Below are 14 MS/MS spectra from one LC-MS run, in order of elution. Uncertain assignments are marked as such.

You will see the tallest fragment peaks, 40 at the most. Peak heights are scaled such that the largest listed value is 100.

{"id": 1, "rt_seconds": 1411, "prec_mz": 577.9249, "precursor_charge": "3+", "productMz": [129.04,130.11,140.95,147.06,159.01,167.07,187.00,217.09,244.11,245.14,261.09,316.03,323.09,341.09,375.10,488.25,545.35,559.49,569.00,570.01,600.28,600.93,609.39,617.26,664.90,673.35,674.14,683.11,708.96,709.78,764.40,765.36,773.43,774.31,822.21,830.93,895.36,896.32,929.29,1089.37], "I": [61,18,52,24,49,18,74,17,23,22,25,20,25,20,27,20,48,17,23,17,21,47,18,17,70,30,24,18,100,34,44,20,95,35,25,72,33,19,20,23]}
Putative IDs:
#1 ADEAQQH[Carbamidomethyl]YDEINNK (70%)
#2 other (30%)
Measured neutral mass: 1730.753 Da
Explained peaks: 708.96: y11²⁺ | 773.43: y12²⁺ | 187.00: b2 | 830.93: y13²⁺ | 129.04: y1-H2O | 159.01: a2 | 545.35: y8²⁺ | 764.40: y12-H2O²⁺ | 895.36: y7 | 673.35: y10²⁺ | 375.10: y3 | 261.09: y2 | 147.06: y1 | 1089.37: y8 | 244.11: y2-NH3 | 600.28: y5-NH3 or y9-H2O²⁺ | 488.25: y4 | 316.03: b3 | 896.32: y7 13C | 609.39: y9²⁺ | 617.26: y5

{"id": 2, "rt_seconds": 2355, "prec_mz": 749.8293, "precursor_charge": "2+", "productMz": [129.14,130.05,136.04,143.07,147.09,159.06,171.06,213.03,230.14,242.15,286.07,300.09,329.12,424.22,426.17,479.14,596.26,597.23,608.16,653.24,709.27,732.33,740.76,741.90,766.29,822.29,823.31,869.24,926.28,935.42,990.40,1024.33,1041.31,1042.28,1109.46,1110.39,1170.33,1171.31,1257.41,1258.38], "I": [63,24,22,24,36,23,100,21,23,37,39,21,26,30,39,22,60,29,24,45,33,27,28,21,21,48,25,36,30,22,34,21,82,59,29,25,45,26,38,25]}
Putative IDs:
#1 LGASEDC[Carbamidomethyl]LGD[Carbamidomethyl]NYK (55%)
#2 LGASED[Carbamidomethyl]C[Carbamidomethyl]LGDNYK (20%)
#3 other (25%)
Measured neutral mass: 1497.644 Da
Explained peaks for the first candidate: 171.06: b2 | 1041.31: y8 | 129.14: y1-H2O | 596.26: y4 | 1042.28: y8 13C | 653.24: y5 | 1170.33: y9 | 1257.41: y10 | 242.15: b3 | 147.09: y1 | 926.28: y7 | 424.22: y3 | 597.23: y4 13C | 740.76: precursor-H2O²⁺ | 1171.31: y9 13C | 329.12: b4 | 1258.38: y10 13C | 143.07: a2 | 136.04: imm Y | 1024.33: y8-NH3 | 766.29: y6

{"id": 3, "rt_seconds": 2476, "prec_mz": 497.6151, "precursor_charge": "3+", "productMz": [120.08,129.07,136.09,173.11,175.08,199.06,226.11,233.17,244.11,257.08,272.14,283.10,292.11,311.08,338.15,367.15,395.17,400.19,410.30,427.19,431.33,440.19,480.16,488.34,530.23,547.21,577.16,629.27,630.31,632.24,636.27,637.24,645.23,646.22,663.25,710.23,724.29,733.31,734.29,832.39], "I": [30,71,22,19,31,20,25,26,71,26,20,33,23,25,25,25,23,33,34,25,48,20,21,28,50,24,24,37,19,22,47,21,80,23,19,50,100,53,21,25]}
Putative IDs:
#1 NIHSLAPQVVNAAR selected as M+1 (99%)
Bonds covered: 7 of 13; From protein: ILEI/PANDER domain-containing protein (A0A913XWV2); Measured neutral mass: 1489.823 Da (M+1 peak); Order taken from the database: N1-I2, H3-L5, V10-A13
Explained peaks: 733.31: b7 | 530.23: y5 | 431.33: b8²⁺ | 636.27: b6 | 629.27: y6 | 283.10: b5²⁺ | 175.08: y1 | 367.15: b7²⁺ | 547.21: b5-H2O | 632.24: y12²⁺ | 734.29: b7 13C | 637.24: b6 13C | 630.31: y6 13C

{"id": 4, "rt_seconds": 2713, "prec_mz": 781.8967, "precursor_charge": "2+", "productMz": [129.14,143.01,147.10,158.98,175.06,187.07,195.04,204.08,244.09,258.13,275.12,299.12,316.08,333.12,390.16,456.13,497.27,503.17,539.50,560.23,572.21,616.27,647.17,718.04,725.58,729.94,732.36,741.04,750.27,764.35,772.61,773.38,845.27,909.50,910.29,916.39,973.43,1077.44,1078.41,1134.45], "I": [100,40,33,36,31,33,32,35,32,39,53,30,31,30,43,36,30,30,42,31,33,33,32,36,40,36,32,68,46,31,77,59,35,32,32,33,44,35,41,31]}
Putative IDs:
#1 QM[Oxidation]QSVQTQLLDAK[Carbamidomethyl] (50%)
#2 other (50%)
Measured neutral mass: 1561.779 Da
Explained peaks: 772.61: precursor-H2O²⁺ | 275.12: y2 | 973.43: y8 | 390.16: y3 | 204.08: y1 | 845.27: y7 | 616.27: y5 | 572.21: b5-H2O | 503.17: y4

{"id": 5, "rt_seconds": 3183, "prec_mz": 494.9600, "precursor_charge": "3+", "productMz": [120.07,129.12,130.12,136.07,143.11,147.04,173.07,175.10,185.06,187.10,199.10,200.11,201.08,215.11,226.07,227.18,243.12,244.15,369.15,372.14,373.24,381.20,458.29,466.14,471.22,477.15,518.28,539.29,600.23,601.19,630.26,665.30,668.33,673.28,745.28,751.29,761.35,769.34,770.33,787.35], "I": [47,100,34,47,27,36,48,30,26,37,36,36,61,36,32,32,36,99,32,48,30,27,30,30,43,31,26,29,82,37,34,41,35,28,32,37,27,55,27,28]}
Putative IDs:
#1 KPLSIETIEVGAPK selected as M+1 (99%)
Bonds covered: 8 of 13; From protein: S-(hydroxymethyl)glutathione dehydrogenase (A0A913XAR3); Measured neutral mass: 1481.858 Da (M+1 peak); Order taken from the database: K1-P2, L3-I5, E6-T7, G11-A12
Explained peaks: 244.15: y2 | 600.23: y6 | 769.34: b7 | 372.14: y4 | 471.22: y5 | 601.19: y6 13C | 147.04: y1 | 668.33: b6 or b13²⁺ | 226.07: b2 | 539.29: b5 | 770.33: b7 13C

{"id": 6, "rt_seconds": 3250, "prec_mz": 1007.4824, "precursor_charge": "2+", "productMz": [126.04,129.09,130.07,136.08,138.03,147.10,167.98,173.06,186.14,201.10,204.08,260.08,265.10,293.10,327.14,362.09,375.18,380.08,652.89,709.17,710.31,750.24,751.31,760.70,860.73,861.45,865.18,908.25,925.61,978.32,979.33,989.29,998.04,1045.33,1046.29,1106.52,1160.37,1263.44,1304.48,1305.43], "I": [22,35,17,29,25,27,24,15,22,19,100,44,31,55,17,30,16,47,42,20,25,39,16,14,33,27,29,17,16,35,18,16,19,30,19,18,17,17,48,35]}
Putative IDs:
#1 YESLTDPTKLDSC[Carbamidomethyl]QDLK selected as M+1 (99%)
Bonds covered: 13 of 16; From protein: Histidine kinase/HSP90-like ATPase domain-containing protein (A0A913WZW4); Measured neutral mass: 2012.950 Da (M+1 peak); Order taken from the database: P7-T8, S12-Q14
Explained peaks: 293.10: b2 | 1304.48: y11 | 380.08: b3 | 260.08: y2 | 652.89: y11²⁺ | 750.24: y6 | 978.32: y8 | 1305.43: y11 13C | 129.09: y1-H2O | 860.73: y15²⁺ | 265.10: a2 | 362.09: b3-H2O | 865.18: y7 | 147.10: y1 | 710.31: y12²⁺ | 709.17: b6 | 998.04: precursor-H2O²⁺ | 979.33: y8 13C | 1106.52: y9 | 1263.44: b11 | 375.18: y3 | 751.31: y6 13C | 925.61: y16²⁺ | 760.70: y13²⁺

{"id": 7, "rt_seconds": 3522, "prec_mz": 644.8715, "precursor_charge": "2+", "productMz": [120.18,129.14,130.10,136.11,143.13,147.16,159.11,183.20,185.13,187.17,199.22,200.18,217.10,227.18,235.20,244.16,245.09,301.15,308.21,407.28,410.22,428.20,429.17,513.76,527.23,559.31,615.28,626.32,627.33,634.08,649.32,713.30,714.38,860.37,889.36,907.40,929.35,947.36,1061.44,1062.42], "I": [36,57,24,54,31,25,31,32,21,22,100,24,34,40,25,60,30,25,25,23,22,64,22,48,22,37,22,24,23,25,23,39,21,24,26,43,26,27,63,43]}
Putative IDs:
#1 IINSFSVVPSPK selected as M+1 (99%)
Bonds covered: 7 of 11; From protein: Tubulin beta chain (A0A913WUC7); Measured neutral mass: 1287.728 Da (M+1 peak); Order taken from the database: S4-F5, V8-S10
Explained peaks: 199.22: a2 | 428.20: y4 or b4 | 1061.44: y10 | 244.16: y2 | 129.14: y1-H2O | 1062.42: y10 13C | 227.18: b2 | 713.30: y7 | 120.18: imm F | 947.36: y9 | 929.35: y9-H2O or a9 | 147.16: y1 | 626.32: y6 | 860.37: y8 or b8 | 527.23: y5 | 410.22: b4-H2O or y4-H2O | 714.38: y7 13C

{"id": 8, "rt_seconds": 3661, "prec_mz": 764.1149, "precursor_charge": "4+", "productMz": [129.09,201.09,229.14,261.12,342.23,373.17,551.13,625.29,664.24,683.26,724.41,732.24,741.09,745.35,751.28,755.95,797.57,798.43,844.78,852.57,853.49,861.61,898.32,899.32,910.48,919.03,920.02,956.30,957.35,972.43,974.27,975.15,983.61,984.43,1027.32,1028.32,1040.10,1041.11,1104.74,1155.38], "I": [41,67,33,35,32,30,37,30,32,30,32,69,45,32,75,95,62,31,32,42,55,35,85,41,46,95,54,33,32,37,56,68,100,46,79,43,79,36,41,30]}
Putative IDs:
#1 QVEEQC[Carbamidomethyl]AELEDQLQEEQNKVNHLNK selected as M+1 (98%)
Bonds covered: 11 of 24; Measured neutral mass: 3052.430 Da (M+1 peak); Order taken from the database: Q1-A7, Q14-N18, N21-L23, N24-K25
Explained peaks: 983.61: y16²⁺ | 919.03: y15²⁺ | 1040.10: y17²⁺ | 797.57: y13²⁺ | 974.27: b8 | 741.09: y12²⁺ | 852.57: y7 | 1104.74: y18²⁺ | 129.09: y1-H2O | 861.61: y14²⁺ | 261.12: y2 | 724.41: y6 | 625.29: y5

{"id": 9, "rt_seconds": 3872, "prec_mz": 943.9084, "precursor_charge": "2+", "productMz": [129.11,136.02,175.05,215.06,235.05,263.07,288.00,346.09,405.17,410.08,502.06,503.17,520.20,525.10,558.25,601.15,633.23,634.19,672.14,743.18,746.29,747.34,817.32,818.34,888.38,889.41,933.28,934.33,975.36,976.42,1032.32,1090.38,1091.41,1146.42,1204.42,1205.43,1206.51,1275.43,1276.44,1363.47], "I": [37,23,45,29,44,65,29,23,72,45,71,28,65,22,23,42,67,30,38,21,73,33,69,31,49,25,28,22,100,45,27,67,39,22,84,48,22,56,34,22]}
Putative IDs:
#1 DFM[Oxidation]DSANDSAALLDTER (99%)
Precursor mass error: +1.2 ppm; Bonds covered: 14 of 16; From protein: Uncharacterized protein (A0A913WWE5); Measured neutral mass: 1885.802 Da; Order taken from the database: D1-F2, T15-E16
Explained peaks: 975.36: y9 | 1204.42: y11 | 746.29: y6 | 405.17: y3 | 817.32: y7 | 1090.38: y10 | 633.23: y5 | 520.20: y4 | 263.07: b2 | 1275.43: y12 | 888.38: y8 | 1205.43: y11 13C | 976.42: y9 13C | 175.05: y1 | 410.08: b3 | 235.05: a2 | 1091.41: y10 13C | 1276.44: y12 13C | 747.34: y6 13C | 818.34: y7 13C | 634.19: y5 13C | 889.41: y8 13C | 525.10: b4

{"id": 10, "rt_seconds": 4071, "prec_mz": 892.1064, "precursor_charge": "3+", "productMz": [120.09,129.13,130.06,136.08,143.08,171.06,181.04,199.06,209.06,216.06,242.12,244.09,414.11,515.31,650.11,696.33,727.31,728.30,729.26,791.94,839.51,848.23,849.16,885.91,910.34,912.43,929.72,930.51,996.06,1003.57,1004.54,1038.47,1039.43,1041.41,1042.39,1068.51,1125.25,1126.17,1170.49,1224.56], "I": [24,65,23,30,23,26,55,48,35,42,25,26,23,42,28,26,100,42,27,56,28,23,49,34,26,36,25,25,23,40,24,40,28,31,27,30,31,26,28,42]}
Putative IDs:
#1 EPPTNEFYLHQFEEGKPDLNLR selected as M+1 (99%)
Bonds covered: 13 of 21; From protein: Glycosyl hydrolase family 13 catalytic domain-containing protein (A0A913XXK1); Measured neutral mass: 2673.297 Da (M+1 peak); Order taken from the database: E1-P2, P3-T4, H10-F12, P17-D18, L19-R22
Explained peaks: 727.31: y6 | 791.94: y13²⁺ | 199.06: a2 | 515.31: y4 | 1224.56: y20²⁺ | 728.30: y6 13C | 1003.57: y16²⁺ | 912.43: y8 | 209.06: b2-H2O | 885.91: precursor-H2O³⁺ | 1041.41: y9 | 1125.25: y18²⁺ | 1068.51: y17²⁺ | 136.08: imm Y | 1170.49: y10 | 839.51: y14-H2O²⁺ | 910.34: b15²⁺ | 929.72: y15²⁺ | 120.09: imm F | 848.23: y14²⁺

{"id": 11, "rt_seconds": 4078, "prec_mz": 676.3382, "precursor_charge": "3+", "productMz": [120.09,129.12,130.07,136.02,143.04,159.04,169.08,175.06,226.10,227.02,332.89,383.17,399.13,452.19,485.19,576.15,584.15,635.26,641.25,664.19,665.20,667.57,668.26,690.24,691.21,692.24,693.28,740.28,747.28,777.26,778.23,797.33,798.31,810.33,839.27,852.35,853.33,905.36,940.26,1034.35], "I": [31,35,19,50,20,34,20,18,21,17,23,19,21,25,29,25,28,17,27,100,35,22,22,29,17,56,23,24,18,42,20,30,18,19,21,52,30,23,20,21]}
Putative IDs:
#1 [Carbamidomethyl]-C[Carbamidomethyl]PAVVGVGPVEQLPDYNR (45%)
#2 other (55%)
Measured neutral mass: 2025.993 Da
Explained peaks: 664.19: y5 | 136.02: imm Y | 777.26: y6 | 665.20: y5 13C | 797.33: b8 | 485.19: b4 | 584.15: b5 | 641.25: b6 | 452.19: y3 | 740.28: b7 | 905.36: y7 | 399.13: b8²⁺ | 1034.35: y8 | 778.23: y6 13C | 175.06: y1 | 798.31: b8 13C | 635.26: y11-H2O²⁺

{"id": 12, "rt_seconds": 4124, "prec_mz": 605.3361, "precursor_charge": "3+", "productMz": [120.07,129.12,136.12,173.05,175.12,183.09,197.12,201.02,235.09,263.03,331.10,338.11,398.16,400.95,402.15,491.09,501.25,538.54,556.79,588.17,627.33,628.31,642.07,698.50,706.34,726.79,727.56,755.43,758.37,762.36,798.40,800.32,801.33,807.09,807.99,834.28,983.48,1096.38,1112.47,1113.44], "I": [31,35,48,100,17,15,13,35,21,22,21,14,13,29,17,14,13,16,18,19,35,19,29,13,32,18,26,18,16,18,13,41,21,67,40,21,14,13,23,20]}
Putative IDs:
#1 TVC[Carbamidomethyl]GLAVEDIKPELLR selected as M+1 (99%)
Bonds covered: 8 of 15; From protein: Enoyl reductase (ER) domain-containing protein (A0A913XHW3); Measured neutral mass: 1812.986 Da (M+1 peak); Order taken from the database: T1-V2, L5-V7, D9-I10, P12-L15
Explained peaks: 173.05: a2 | 807.09: y14²⁺ | 201.02: b2 | 627.33: y5 | 642.07: y11²⁺ or b12²⁺ | 1112.47: y9 | 1113.44: y9 13C | 726.79: y13²⁺ | 755.43: y6 | 556.79: y9²⁺ | 175.12: y1 | 538.54: y14³⁺ | 183.09: b2-H2O | 983.48: y8 | 698.50: y12²⁺

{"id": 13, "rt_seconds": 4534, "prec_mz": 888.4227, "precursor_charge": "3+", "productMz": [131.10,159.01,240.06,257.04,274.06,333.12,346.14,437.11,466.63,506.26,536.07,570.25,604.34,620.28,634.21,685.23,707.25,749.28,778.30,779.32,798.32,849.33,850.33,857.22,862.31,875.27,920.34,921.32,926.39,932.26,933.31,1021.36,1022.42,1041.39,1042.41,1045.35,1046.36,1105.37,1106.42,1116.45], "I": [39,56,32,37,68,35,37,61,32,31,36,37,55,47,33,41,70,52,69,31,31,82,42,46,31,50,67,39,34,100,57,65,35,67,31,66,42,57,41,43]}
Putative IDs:
#1 [Carbamidomethyl]-YTEHSTVGLAQQWDQLDQLAM[Oxidation]R (25%)
#2 YTEH[Carbamidomethyl]STVGLAQQWDQLDQLAM[Oxidation]R (10%)
#3 other (65%)
Measured neutral mass: 2662.246 Da
Explained peaks for the first candidate: 932.26: b8 | 1045.35: b9 | 933.31: b8 13C | 1105.37: y9 | 159.01: imm W | 749.28: y6 | 875.27: b7 | 1116.45: b10 | 1046.36: b9 13C | 1106.42: y9 13C | 634.21: y5 | 466.63: b8²⁺ | 862.31: y7 | 506.26: y4

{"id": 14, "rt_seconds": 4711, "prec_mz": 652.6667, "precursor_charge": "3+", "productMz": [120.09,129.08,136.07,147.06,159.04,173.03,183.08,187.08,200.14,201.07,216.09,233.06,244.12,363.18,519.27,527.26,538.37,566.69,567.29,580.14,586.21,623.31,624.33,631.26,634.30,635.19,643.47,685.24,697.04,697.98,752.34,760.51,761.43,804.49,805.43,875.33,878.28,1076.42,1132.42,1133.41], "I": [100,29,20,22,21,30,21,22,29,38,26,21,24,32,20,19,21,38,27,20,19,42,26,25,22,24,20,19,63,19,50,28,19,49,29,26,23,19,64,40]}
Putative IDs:
#1 EAFSQFIGSLDEIQKDK selected as M+1 (99%)
Bonds covered: 10 of 16; Measured neutral mass: 1954.978 Da (M+1 peak); Order taken from the database: E1-A2, S4-Q5, S9-L10, I13-D16
Explained peaks: 120.09: imm F | 1132.42: y10 | 697.04: y12²⁺ | 804.49: y14²⁺ | 623.31: y11²⁺ | 1133.41: y10 13C | 566.69: y10²⁺ | 201.07: b2 | 173.03: a2 | 129.08: y1-H2O | 760.51: y6 | 875.33: y7 | 631.26: y5 | 244.12: y2-H2O | 878.28: y15²⁺ | 147.06: y1 | 538.37: y9²⁺ | 183.08: b2-H2O

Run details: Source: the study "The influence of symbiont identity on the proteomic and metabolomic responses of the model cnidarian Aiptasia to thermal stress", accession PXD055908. The sample originates from Exaiptasia diaphana. The sample: material: host tissue fraction (symbionts removed). The digestion used trypsin. Which instrument and fragmentation? Orbitrap Fusion Lumos and HCD. Low-resolution MS/MS; allow 0.5 m/z on fragment masses.